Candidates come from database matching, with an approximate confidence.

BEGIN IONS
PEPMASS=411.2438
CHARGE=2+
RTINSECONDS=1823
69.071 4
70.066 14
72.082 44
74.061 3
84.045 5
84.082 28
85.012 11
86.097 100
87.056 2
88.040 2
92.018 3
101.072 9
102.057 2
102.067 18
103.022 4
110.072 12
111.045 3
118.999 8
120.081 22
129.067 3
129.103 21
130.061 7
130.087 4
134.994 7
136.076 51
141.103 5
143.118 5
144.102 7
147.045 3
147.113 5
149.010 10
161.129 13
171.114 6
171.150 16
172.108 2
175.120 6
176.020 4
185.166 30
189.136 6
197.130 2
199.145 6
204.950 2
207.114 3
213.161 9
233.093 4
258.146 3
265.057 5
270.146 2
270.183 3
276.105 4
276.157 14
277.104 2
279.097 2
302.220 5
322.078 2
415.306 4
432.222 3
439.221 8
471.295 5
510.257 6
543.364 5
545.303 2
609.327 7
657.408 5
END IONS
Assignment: unidentified
Measured neutral mass: 820.473 Da

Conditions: The study covers Candidatus Kuenenia stuttgartensis and Candidatus Brocadia sapporoensis. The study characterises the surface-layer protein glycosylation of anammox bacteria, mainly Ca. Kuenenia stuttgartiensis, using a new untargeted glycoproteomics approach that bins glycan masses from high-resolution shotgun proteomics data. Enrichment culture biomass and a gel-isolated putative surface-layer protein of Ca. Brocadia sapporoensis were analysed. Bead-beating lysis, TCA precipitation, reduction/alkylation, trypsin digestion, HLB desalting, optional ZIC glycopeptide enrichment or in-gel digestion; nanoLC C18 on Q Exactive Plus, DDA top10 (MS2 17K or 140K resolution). The digestion used trypsin. MS2 fragmentation method: HCD.